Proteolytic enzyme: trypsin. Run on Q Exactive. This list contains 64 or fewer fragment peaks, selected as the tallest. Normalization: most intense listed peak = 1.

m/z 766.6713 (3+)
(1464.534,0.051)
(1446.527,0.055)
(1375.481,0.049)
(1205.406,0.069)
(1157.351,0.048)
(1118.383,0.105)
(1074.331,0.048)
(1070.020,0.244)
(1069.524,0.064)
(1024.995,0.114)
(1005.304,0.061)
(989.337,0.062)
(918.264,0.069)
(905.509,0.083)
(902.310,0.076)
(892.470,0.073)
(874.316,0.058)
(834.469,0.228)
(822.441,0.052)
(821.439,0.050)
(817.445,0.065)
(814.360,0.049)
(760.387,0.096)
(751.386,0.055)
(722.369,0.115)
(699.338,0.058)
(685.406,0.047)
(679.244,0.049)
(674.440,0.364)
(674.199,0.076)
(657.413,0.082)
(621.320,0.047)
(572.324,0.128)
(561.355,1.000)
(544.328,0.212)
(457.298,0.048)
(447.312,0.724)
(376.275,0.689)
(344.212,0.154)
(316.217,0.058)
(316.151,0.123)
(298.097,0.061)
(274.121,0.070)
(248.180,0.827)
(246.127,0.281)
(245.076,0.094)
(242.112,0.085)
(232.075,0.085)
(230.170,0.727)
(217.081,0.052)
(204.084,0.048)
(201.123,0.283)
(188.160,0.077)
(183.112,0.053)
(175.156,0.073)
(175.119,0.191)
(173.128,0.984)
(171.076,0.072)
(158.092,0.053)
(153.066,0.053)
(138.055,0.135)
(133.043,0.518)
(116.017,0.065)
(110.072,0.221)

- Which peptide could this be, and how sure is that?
  SLDEC[Carbamidomethyl]C[Carbamidomethyl]HSESSTAC[Carbamidomethyl]LNAK[TMT6plex] (99%)

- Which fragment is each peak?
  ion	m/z
immonium H	110.072
immonium C(cam)	133.043
a2	173.128
b2-H2O	183.112
b2	201.123
internal-SE	217.081
whole tag	230.170
internal-AC[Carbamidomethyl]	232.075
internal-DE	245.076
internal-C[Carbamidomethyl]L-CO	246.127
internal-C[Carbamidomethyl]L	274.121
internal-C[Carbamidomethyl]H	298.097
b3	316.151
y1	376.275
y2	447.312
y3-NH3	544.328
y3	561.355
y4-NH3	657.413
y4	674.440
y5-NH3	817.445
y5	834.469
a7	874.316
b7	902.310
y6	905.509
b8	989.337
b9	1118.383
b12-H2O	1375.481
b13-H2O	1446.527
b13	1464.534

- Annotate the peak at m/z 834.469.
  At m/z 834.469: y5, corresponding to the last 5 residues (CLNAK), charge 1+.

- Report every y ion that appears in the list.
  y1, y2, y3, y4, y5 and y6.

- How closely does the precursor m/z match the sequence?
  We calculate m/z 766.6715, so the error is -0.2 ppm.